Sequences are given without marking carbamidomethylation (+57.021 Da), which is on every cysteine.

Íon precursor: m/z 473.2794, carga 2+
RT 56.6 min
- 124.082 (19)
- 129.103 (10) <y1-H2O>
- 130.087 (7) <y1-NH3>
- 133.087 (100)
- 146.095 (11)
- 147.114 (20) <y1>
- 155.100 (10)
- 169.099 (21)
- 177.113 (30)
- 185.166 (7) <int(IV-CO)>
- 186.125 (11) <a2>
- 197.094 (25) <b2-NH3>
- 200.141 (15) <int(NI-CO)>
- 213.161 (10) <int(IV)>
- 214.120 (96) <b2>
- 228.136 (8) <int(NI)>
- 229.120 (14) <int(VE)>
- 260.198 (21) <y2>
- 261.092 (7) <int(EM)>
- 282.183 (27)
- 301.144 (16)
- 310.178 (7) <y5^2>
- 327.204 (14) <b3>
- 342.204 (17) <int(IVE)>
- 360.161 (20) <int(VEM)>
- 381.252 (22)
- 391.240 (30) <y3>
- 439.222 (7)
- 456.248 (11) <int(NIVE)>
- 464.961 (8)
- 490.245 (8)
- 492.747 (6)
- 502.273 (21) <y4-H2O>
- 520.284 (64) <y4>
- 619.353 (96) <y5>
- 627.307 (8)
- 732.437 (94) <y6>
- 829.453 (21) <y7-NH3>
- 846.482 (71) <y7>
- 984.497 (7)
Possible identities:
  VNIVEMLK	very high
Modifications: none; Calculated monoisotopic mass: 944.5365 Da; Error: +8.2 ppm; Bonds covered: 7 of 7; Source protein: Protein AF-17 (MLLT6, P55198); Position in protein: 717-724; Protein's organism: Homo sapiens; Observed mass: 944.544 Da

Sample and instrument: Sample source (organism): Homo sapiens. Fragmentation | HCD.